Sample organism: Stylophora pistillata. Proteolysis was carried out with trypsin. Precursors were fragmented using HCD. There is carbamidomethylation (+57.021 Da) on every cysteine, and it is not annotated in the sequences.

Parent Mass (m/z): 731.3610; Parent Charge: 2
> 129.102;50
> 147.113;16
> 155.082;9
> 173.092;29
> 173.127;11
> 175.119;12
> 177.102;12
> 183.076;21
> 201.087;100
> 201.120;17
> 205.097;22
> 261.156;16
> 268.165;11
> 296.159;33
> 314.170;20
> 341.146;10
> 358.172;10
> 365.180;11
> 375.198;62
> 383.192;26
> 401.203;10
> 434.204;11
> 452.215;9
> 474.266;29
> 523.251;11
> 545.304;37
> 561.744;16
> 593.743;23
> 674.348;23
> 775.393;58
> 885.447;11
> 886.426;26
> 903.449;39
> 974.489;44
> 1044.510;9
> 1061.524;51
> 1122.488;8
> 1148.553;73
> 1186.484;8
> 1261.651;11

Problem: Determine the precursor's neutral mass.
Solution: 1460.707 Da [(m/z − 1.00728) × 2].

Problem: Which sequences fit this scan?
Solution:
#1 EALSSAQTEAVNNK: firm, 99%

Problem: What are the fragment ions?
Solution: 147.113 -> y1+; 261.156 -> y2+; 375.198 -> y3+; 474.266 -> y4+; 545.304 -> y5+; 674.348 -> y6+; 775.393 -> y7+; 903.449 -> y8+; 974.489 -> y9+; 1061.524 -> y10+; 1148.553 -> y11+; 201.087 -> b2+; 314.170 -> b3+; 401.203 -> b4+; 129.102 -> y1-H2O+; 358.172 -> y3-NH3+; 885.447 -> y8-H2O+; 886.426 -> y8-NH3+; 183.076 -> b2-H2O+; 296.159 -> b3-H2O+; 383.192 -> b4-H2O+; 173.092 -> a2+

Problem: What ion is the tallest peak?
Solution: The peak at m/z 201.087 is b2+: the first 2 residues (EA), charge 1+.

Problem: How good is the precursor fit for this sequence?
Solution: The error is -2.2 ppm, given a calculated m/z of 731.3626.